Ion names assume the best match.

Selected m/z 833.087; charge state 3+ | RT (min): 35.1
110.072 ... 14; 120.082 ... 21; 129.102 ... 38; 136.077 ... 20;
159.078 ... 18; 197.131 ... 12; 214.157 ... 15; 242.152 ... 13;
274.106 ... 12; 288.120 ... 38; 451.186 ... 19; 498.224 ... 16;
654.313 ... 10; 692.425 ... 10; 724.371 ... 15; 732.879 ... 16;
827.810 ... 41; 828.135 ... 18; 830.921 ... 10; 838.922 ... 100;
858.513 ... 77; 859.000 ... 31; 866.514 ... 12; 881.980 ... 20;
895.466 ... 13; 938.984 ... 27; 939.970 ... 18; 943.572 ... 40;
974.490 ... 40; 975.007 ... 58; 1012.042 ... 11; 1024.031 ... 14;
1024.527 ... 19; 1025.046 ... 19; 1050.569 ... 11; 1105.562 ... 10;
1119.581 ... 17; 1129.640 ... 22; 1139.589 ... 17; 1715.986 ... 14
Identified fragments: 692.425 = y6 | 1050.569 = y9 +DKD | 732.879 = y14++ | 838.922 = y16++ +PD | 895.466 = y17++ +L | 938.984 = y18++ +S | 974.490 = y19++ +A | 1024.031 = y20++ +V | 1105.562 = y21++ +Y | 159.078 = b2 +TG | 288.120 = b3 +E | 451.186 = b4 +Y | 724.371 = y14-NH3++ | 120.082 = immonium F | 136.077 = immonium Y | 1024.527 = y20++ 13C
Peptide candidates:
  TGEYVASLPDQGSAADKDLGSLFR (probable)
Modifications: none
Theoretical neutral mass: 2496.2132 Da
Bonds covered: 10 of 23
Neutral mass: 2496.239 Da
Order not fixed by the main ion series: T1-G2, P9-D10, Q11-A15, D16-D18, L19-R24

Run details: Conditions of this sample: material: cells; genotype: wild type; treatment: electron donor: methanol; dose: 20 mM; medium: sulfate basal medium with cobalt and vitamin B12; time: mid-exponential phase. The peptides come from proteins digested with trypsin. Mass spectrometer: Orbitrap Exploris 480. Fragmentation method: HCD.